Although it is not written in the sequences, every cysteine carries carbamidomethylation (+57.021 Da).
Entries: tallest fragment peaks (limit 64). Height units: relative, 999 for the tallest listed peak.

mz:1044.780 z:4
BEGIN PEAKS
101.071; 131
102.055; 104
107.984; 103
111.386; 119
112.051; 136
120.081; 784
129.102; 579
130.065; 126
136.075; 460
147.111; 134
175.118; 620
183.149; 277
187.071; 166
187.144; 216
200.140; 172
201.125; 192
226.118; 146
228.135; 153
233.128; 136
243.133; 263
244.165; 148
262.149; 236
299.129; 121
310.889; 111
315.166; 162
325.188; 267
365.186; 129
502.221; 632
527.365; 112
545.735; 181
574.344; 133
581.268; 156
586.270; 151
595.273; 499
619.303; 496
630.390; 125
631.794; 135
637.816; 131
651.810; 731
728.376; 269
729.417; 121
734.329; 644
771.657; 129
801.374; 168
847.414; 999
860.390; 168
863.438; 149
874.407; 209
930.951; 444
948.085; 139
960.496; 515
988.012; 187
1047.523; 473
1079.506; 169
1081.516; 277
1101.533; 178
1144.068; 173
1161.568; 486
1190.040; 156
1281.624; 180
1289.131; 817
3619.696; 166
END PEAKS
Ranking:
* RRVNSDCDSVLPSNFLLGGNIFDPLN(+0.98)LNSLLDEEVSR, 0.80
Annotation:
BEGIN PEAKS
101.071; 131 = ?
102.055; 104 = E immonium
107.984; 103 = ?
111.386; 119 = ?
112.051; 136 = ?
120.081; 784 = F immonium
129.102; 579 = ?
130.065; 126 = ?
136.075; 460 = ?
147.111; 134 = ?
175.118; 620 = y1
183.149; 277 = ?
187.071; 166 = ?
187.144; 216 = ?
200.140; 172 = internal-NI-CO
201.125; 192 = internal-SL
226.118; 146 = ?
228.135; 153 = internal-NI
233.128; 136 = ?
243.133; 263 = ?
244.165; 148 = ?
262.149; 236 = y2
299.129; 121 = ?
310.889; 111 = ?
315.166; 162 = internal-LNS
325.188; 267 = ?
365.186; 129 = ?
502.221; 632 = b8²⁺
527.365; 112 = ?
545.735; 181 = b9²⁺
574.344; 133 = ?
581.268; 156 = ?
586.270; 151 = b10-H2O²⁺
595.273; 499 = b10²⁺
619.303; 496 = y5
630.390; 125 = ?
631.794; 135 = ?
637.816; 131 = ?
651.810; 731 = b11²⁺
728.376; 269 = b6
729.417; 121 = ?
734.329; 644 = y6
771.657; 129 = ?
801.374; 168 = ?
847.414; 999 = y7
860.390; 168 = ?
863.438; 149 = ?
874.407; 209 = b15²⁺
930.951; 444 = b16²⁺
948.085; 139 = ?
960.496; 515 = y8
988.012; 187 = y17²⁺
1047.523; 473 = y9
1079.506; 169 = ?
1081.516; 277 = ?
1101.533; 178 = b20²⁺
1144.068; 173 = ?
1161.568; 486 = y10
1190.040; 156 = ?
1281.624; 180 = ?
1289.131; 817 = b23²⁺
3619.696; 166 = ?
END PEAKS

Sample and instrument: The material is from Homo sapiens. Digestion of the proteins employed trypsin. Ion dissociation was performed by HCD.